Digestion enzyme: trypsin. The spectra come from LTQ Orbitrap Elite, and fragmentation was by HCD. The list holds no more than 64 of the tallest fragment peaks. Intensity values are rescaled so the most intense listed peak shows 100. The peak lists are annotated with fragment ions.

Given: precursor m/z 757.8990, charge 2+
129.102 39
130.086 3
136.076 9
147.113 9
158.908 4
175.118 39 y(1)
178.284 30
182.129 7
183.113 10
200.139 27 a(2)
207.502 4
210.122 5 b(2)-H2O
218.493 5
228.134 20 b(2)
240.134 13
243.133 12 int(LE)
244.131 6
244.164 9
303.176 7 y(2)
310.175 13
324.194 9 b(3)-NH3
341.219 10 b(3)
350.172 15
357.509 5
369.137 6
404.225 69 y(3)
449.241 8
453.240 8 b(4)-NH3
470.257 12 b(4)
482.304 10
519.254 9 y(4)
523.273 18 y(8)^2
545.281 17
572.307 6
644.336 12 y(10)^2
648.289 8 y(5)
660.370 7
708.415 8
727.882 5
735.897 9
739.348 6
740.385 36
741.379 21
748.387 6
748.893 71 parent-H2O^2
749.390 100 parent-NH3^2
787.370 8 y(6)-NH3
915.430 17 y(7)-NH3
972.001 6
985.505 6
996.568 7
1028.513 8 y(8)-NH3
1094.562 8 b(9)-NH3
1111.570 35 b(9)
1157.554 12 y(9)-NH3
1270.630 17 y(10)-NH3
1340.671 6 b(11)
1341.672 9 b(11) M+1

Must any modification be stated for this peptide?
The answer is no.

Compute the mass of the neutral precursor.
1513.783 Da, the result of (m/z minus 1.00728) times 2.

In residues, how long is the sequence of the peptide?
12 residues.

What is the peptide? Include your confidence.
QVLEIQREDTQR [almost certain, 99%]